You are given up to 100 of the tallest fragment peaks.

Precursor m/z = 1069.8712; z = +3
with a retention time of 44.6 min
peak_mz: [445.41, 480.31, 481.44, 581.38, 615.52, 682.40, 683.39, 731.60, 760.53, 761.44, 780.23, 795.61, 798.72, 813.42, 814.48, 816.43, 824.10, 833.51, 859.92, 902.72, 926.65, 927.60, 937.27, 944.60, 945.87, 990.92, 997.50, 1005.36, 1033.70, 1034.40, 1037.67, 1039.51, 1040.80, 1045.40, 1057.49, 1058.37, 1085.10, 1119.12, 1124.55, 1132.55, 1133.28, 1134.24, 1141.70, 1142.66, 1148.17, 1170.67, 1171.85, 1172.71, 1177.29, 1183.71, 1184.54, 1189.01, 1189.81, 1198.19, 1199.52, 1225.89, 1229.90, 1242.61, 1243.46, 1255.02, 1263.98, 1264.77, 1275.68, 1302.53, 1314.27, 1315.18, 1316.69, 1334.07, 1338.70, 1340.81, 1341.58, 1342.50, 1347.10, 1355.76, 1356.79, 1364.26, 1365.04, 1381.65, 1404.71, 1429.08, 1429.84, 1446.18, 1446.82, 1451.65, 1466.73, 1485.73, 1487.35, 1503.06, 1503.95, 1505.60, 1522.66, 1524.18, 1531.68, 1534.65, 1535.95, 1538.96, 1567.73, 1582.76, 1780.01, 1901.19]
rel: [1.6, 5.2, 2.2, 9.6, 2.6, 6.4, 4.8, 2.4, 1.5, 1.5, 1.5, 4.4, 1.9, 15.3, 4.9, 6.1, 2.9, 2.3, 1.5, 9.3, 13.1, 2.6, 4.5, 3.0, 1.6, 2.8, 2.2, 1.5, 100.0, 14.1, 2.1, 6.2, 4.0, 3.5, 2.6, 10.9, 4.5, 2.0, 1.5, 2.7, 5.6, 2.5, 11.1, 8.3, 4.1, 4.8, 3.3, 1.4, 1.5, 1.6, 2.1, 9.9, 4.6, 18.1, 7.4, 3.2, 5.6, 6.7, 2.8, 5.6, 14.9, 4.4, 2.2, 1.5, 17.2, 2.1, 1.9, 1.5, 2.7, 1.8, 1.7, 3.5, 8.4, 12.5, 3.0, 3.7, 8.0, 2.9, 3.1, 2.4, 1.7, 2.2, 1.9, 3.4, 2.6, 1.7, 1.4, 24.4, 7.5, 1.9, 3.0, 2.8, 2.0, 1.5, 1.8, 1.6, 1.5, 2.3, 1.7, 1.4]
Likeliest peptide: TGIAGTDSLKPDYQAGVESFMILMTTYLGK
Conf.: probable, 90%
Chemical formula: C143H227N33O46S2
Mass error: +1.2 ppm
Backbone bonds with an ion: 12 of 29
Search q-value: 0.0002
Observed mass: 3206.592 Da
Assignments: 480.31 y4; 481.44 y4 isotope; 581.38 y5; 682.40 y6; 813.42 y7; 814.48 y7 isotope; 816.43 b9; 902.72 b18^2; 926.65 y8; 944.60 b10; 1039.51 y9; 1085.10 b21^2; 1141.70 b22^2; 1170.67 y10; 1171.85 y10 isotope; 1189.01 b23-H2O^2; 1198.19 b23^2; 1263.98 b24^2; 1314.27 b25^2; 1355.76 b26-H2O^2; 1446.18 b27^2; 1503.06 b28^2

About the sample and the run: Sample from Eubacterium limosum. Sample conditions: strain: ATCC 8486; material: cells; medium: defined medium with 50 mM proline betaine; treatment: growth substrate proline betaine. Proteolytic enzyme: trypsin. Instrument for these spectra: Orbitrap Fusion. Fragment masses are of low resolution, good to about 0.5 m/z.